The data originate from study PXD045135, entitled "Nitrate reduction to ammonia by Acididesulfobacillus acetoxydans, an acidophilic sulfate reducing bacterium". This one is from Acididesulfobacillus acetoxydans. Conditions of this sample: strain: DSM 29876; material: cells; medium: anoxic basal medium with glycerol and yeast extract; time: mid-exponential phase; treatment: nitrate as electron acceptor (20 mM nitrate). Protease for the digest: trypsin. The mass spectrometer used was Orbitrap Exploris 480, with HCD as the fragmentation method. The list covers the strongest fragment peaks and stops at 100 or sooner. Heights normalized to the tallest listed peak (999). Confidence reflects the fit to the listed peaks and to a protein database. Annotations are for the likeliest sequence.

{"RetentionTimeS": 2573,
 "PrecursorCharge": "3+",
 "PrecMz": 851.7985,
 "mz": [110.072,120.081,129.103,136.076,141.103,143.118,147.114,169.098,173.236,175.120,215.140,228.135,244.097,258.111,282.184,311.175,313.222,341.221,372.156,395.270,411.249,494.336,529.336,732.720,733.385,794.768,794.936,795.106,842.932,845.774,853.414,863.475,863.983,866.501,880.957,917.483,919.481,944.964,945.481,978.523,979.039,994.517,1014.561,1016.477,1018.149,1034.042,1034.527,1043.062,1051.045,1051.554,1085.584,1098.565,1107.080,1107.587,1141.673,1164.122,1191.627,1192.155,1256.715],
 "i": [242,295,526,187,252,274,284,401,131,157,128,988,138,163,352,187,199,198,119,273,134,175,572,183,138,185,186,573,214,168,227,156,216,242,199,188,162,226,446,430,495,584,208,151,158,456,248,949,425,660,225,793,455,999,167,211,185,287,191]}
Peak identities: 147.114: y1, 529.336: y5, 866.501: y8, 1141.673: y10, 1256.715: y11, 863.475: y15^2+, 978.523: y17^2+, 1043.062: y18^2+, 1107.080: y19^2+, 228.135: b3, 341.221: b4, 129.103: y1-18, 919.481: y16-17^2+, 1034.042: y18-18^2+, 1034.527: y18-17^2+, 1098.565: y19-17^2+, 845.774: prec-18^3+, 282.184: internal PLA, 110.072: Imm-H, 120.081: Imm-F, 863.983: y15^2+ iso1, 1107.587: y19^2+ iso1
Interpretation: GGLLQETEQDLLDKFSLHPLATK
Match probability: 90%
Runners-up: -
Molecular formula: C114H185N29O37; Monoisotopic mass: 2552.3486 Da; Matched intensity: 49%; Species: Acididesulfobacillus acetoxydans; Neutral mass: 2552.374 Da; Stretches of unproven order: G1-L3, T7-E8, Q9-L12, K14-F15, S16-H18, P19-T22